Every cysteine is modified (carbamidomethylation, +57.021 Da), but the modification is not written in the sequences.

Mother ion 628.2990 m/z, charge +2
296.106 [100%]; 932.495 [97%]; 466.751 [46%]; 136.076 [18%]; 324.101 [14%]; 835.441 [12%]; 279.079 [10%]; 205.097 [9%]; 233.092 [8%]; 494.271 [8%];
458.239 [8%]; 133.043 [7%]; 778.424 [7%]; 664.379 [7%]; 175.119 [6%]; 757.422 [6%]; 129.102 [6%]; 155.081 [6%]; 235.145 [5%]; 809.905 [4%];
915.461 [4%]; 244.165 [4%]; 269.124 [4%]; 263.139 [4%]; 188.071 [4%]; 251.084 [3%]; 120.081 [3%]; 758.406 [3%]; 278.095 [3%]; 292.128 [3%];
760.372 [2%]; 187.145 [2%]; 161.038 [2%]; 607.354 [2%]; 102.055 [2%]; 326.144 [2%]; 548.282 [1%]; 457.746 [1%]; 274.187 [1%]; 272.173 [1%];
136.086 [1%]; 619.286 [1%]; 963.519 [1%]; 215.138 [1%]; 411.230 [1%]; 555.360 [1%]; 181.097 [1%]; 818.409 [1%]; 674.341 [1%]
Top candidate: CYPGNGLGYVR
Estimated confidence: 99%
Elemental formula: C55H82N16O16S
Theoretical neutral mass: 1254.5815 Da
Precursor mass error: +1.5 ppm
Explained intensity: 81%
Cleavages seen: 9 of 10
Source protein: Prolyl hydroxylase EGLN2 (EGLN2, Q96KS0)
Residues: 286-296
Species: Homo sapiens
Stretches of unproven order: G8-Y9
Fragment ions: 133.043 = a1 | 136.076 = immonium Y | 155.081 = int PG | 175.119 = y1 | 235.145 = int YV-CO | 263.139 = int YV | 269.124 = int PGN | 274.187 = y2 | 296.106 = a2 | 324.101 = b2 | 326.144 = int PGNG | 458.239 = y9-NH3++ | 466.751 = y9++ | 494.271 = y4 | 548.282 = y10++ | 607.354 = y5 | 619.286 = parent-H2O++ | 664.379 = y6 | 778.424 = y7 | 818.409 = y8-NH3 | 835.441 = y8 | 915.461 = y9-NH3 | 932.495 = y9

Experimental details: Sample from Homo sapiens. Sample conditions: strain: HEK293T; medium: DMEM with 10% fetal calf serum and 2 mM glutamine; method: Q Exactive, HCD, label-free. These are HCD spectra.